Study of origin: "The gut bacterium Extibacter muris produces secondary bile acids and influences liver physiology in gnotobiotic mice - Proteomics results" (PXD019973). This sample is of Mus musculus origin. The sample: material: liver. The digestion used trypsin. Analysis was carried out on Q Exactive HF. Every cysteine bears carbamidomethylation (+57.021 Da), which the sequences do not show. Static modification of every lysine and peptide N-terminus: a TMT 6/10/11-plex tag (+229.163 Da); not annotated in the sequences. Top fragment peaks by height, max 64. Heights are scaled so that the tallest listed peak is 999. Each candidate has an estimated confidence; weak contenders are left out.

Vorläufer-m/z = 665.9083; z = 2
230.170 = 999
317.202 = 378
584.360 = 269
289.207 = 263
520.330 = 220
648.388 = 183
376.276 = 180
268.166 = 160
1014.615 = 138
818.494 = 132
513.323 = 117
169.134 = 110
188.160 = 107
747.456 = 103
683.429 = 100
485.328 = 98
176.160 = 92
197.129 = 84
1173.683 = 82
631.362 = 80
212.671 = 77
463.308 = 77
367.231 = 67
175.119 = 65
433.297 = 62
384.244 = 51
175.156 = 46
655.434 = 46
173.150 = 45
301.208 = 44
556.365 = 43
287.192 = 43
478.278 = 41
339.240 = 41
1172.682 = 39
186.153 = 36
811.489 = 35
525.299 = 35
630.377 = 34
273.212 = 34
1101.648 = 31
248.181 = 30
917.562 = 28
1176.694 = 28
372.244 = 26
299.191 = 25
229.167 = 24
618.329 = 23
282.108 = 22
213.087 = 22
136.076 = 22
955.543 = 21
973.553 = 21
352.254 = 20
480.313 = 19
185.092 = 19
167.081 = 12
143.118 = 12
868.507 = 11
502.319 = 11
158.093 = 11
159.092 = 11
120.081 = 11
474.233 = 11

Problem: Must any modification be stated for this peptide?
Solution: Negative.

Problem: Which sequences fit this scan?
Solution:
  SPVAVQGSK (0.99)

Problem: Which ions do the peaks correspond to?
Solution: tag ion (230.170) | b_1 (317.202) | b_4 (584.360) | a_1 (289.207) | y_3 (520.330) | y_4 (648.388) | y_1 (376.276) | int(PVA) (268.166) | y_8 (1014.615) | y_6 (818.494) | b_3 (513.323) | int(PV-CO) (169.134) | y_5 (747.456) | b_5 (683.429) | a_3 (485.328) | int(PV) (197.129) | y_4-NH3 (631.362) | y_2 (463.308) | a_5 (655.434) | a_4 (556.365) | b_6 (811.489) | y_4-H2O (630.377) | y_7 (917.562) | b_8 (955.543) | b_7 (868.507) | y_3-H2O (502.319)

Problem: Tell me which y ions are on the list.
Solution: y1, y2, y3, y4, y5, y6, y7 and y8.

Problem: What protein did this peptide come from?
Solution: Delta(3,5)-Delta(2,4)-dienoyl-CoA isomerase, mitochondrial (Ech1, O35459), residues 267 to 275.